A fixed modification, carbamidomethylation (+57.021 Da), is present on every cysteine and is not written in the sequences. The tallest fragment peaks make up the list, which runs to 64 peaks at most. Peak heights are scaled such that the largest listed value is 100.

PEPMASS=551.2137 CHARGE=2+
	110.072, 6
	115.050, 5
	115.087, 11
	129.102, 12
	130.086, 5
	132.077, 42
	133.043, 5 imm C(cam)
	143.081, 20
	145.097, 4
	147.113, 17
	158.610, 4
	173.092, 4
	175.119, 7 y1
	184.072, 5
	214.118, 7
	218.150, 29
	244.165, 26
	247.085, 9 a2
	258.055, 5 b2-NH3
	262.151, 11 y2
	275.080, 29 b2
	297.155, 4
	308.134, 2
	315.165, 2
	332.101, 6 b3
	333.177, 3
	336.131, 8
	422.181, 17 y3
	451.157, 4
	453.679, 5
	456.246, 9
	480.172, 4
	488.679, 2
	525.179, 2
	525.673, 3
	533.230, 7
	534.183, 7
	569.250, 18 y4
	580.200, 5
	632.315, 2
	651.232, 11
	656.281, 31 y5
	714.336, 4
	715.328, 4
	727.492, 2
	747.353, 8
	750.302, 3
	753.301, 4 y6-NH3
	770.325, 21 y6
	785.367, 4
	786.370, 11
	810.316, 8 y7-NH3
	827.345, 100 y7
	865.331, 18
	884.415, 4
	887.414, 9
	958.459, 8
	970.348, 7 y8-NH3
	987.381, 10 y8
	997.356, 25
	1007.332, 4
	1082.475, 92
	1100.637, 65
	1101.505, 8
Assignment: NCGNSFCSR
Probability: 99%
Chemical formula: C41H64N16O16S2
Error: +0.1 ppm
Explained intensity: 34%
Bond coverage: 8 of 8
Source protein: Protrudin (ZFYVE27, Q5T4F4)
Residues: 368-376
Cleavage: one end was not made by the enzyme
Residues whose order the peaks leave open: none

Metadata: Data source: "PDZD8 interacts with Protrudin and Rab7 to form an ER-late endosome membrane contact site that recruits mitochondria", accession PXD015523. Origin (species): Homo sapiens. Sample details: strain: HCT116; material: cells; treatment: DSP crosslinking; extract: immunoprecipitation, on-bead tryptic digest. The digesting enzyme was trypsin. The spectra were recorded on Q Exactive Plus. Processing: isotope clusters collapsed and converted to charge 1; other peaks left as measured.